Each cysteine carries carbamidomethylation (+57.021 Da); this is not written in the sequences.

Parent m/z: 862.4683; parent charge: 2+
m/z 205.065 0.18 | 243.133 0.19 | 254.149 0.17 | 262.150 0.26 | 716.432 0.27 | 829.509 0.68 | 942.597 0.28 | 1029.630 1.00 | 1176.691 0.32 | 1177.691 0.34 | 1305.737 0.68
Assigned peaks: 205.065 [int. GM[Oxidation]]; 243.133 [int. LE]; 254.149 [b3-H2O]; 262.150 [y2]; 716.432 [y6]; 829.509 [y7]; 942.597 [y8]; 1029.630 [y9]; 1176.691 [y10]; 1177.691 [y10 iso1]; 1305.737 [y11]
ID: LTGM[Oxidation]EFSLLELLVSR [very high]
Chemical formula: C77H130N18O24S | Matched intensity: 100% | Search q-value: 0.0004 | Order taken from the database: L1-M4, E10-V13, S14-R15

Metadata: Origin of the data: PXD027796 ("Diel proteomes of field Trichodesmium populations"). The sample: organism: Trichodesmium; material: colonies of mixed morphology; setting: open ocean surface, subtropical Atlantic; extract: SDS protein extract, tryptic digest. Enzyme: trypsin. For these measurements the instrument was Q Exactive HF.